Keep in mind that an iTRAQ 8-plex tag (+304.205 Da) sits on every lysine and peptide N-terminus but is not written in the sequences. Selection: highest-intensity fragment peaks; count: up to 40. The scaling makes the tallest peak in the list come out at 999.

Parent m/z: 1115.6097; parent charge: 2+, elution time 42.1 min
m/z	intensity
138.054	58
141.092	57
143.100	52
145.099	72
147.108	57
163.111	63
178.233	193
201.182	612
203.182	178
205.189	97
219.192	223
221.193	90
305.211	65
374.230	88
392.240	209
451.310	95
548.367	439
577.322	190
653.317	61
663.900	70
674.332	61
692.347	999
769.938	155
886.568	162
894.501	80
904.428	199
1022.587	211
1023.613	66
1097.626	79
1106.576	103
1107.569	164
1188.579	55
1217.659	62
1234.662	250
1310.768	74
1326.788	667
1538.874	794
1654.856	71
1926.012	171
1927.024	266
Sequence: SGQDPDHFRPAGLPK
How sure: near certain
Mods: only the fixed ones
Molecular formula: C85[13C]14H156N28[15N]2O28
Calculated monoisotopic mass: 2229.2116 Da
Matched intensity: 54%
Backbone bonds with an ion: 7 of 14
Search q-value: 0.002
Protein: Serum amyloid A-4 protein (SAA4, Q32L76)
Position in protein: 113-127
Species: Bos taurus
Order not fixed by the main ion series: G2-Q3, P5-D6, H7-R9, P10-L13
Fragment assignments: 305.211 [intact tag] | 392.240 [b1] | 451.310 [y1] | 548.367 [y2] | 577.322 [b3] | 653.317 [internal-PDHFR] | 663.900 [y9++] | 674.332 [b4-H2O] | 692.347 [b4] | 769.938 [y11++] | 886.568 [y6] | 904.428 [b6] | 1326.788 [y9] | 1538.874 [y11]

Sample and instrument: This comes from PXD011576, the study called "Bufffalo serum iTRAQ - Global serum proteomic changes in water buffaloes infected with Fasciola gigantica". The sample under study is from Bos taurus. The sample: material: serum; extract: abundant protein depletion (ProteoMiner), tryptic peptides. enzyme=trypsin. The mass spectrometer used was LTQ Orbitrap, with HCD as the fragmentation method.